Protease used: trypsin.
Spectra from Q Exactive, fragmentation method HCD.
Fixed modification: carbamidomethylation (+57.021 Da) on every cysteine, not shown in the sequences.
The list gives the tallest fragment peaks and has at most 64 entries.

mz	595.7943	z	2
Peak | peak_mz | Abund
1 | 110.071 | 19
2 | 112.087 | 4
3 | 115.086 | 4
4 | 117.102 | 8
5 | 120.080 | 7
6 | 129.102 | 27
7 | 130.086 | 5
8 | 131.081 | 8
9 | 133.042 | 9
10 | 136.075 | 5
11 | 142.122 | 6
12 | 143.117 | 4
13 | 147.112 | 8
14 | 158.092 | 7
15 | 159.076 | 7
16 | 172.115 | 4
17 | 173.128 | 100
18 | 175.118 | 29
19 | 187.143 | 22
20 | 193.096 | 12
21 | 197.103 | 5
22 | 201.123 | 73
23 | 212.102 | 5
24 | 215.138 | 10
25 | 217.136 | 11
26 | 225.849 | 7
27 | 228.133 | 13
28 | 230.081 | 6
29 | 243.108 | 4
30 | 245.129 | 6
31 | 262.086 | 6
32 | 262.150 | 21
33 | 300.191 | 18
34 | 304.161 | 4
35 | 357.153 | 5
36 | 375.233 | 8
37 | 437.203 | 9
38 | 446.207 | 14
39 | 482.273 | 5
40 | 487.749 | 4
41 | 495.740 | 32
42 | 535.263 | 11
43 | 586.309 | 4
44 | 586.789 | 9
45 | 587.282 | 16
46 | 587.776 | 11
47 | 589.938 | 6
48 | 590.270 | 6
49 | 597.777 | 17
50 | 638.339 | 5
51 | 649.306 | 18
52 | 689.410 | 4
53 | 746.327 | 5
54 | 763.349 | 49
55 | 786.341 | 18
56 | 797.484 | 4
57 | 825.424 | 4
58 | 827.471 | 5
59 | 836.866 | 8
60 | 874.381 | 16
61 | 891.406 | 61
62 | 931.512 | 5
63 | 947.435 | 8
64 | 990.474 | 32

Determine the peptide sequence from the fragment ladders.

The precursor sits at m/z 595.7943 with charge 2+, so the neutral mass is 1189.574 Da.

The y ladder begins at 19.018 (water plus a proton) and is read from the C-terminus:
y1 175.118: +156.100 = R
y2 262.150: +87.032 = S
y3 375.233: +113.083 = L/I
y4 535.263: +160.030 = C(+57.02)
y5 649.306: +114.043 = N
y6 763.349: +114.043 = N
y7 891.406: +128.057 = Q
y8 990.474: +99.068 = V
The last y ion falls 200.11 short of MH+, which corresponds to a gap that could be L/I + S, or T + V

b series | from N-terminus | start H+ (1.007):
b2 201.123: +200.116 = a gap that could be L/I + S, or T + V
b3 300.191: +99.068 = V

Putting the steps together: {200.116}VQNNCLSR. This is not a full sequence. L stands for leucine or isoleucine, which have the same mass.

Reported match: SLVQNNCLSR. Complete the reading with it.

SL weighs 200.116, for the gap of 200.116.
Whole peptide: calculated 1189.587 Da, measured 1189.574.

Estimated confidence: high, 90%
Fragment annotation: imm. R-NH3 (112.09); imm. C(cam) (133.04); y1-NH3+ (158.09); a2+ (173.13); y1+ (175.12); b2+ (201.12); VQ internal (228.13); QN internal (243.11); y2+ (262.15); b3+ (300.19); QNN internal (357.15); y3+ (375.23); y7-H2O++ (437.20); y7++ (446.21); y8++ (495.74); y4+ (535.26); precursor-H2O++ (586.79); precursor-NH3++ (587.28); y5+ (649.31); y6-NH3+ (746.33); y6+ (763.35); y7-NH3+ (874.38); y7+ (891.41); y8+ (990.47)